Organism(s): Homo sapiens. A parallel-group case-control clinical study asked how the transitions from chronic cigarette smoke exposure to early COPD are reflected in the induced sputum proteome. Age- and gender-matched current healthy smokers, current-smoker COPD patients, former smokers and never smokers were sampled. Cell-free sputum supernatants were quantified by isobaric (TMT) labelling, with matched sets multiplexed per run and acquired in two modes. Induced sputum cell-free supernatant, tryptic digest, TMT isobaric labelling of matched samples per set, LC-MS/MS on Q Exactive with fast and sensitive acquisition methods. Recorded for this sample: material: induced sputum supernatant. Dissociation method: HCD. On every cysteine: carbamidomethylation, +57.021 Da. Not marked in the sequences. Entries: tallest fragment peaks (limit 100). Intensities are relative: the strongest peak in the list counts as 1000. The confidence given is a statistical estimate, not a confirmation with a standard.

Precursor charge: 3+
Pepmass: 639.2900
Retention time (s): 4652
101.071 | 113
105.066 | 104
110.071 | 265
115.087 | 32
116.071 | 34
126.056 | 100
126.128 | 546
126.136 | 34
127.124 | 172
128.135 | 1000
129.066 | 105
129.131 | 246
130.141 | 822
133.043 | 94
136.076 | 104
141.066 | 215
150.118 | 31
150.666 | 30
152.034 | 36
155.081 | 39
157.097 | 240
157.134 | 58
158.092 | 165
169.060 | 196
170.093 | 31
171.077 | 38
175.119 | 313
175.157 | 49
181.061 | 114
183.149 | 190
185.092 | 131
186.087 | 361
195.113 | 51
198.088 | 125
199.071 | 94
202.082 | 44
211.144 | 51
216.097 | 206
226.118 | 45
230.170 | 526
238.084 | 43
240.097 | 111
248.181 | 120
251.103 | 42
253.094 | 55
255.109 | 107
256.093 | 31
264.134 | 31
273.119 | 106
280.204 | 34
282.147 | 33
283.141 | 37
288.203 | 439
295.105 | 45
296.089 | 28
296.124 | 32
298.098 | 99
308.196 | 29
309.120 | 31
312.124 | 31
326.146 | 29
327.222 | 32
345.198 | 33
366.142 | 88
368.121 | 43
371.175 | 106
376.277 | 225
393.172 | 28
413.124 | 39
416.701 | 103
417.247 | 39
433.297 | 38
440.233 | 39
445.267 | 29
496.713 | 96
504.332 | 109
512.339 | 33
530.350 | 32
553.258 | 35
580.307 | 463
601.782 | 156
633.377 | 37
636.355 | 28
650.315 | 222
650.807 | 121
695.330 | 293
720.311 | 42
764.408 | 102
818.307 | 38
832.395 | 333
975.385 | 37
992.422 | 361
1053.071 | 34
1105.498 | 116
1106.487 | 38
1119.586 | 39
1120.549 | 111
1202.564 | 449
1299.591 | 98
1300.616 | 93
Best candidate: ANSQQ[Deamidated]SPPLCHDYELR (65%) / ANSQ[Deamidated]QSPPLCHDYELR (30%)
Matched peaks (best match): y4 580.307; y9 1202.564; y2 288.203; y7 992.422; b2 186.087; y6 832.395; y1 175.119; y5 695.330; immonium H 110.071; y10++ 650.315; b2-NH3 169.060; a2 158.092; y9++ 601.782; y8 1105.498; immonium Q 101.071; b3-H2O 255.109; int PLC 371.175; b3 273.119; immonium Y 136.076; y6++ 416.701; y7++ 496.713; immonium C(cam) 133.043; int PPLCHD 720.311; int CHD 413.124; y3 417.247; y7-NH3 975.385; y8++ 553.258; y4-NH3++ 282.147; b3-NH3 256.093; int PPL 308.196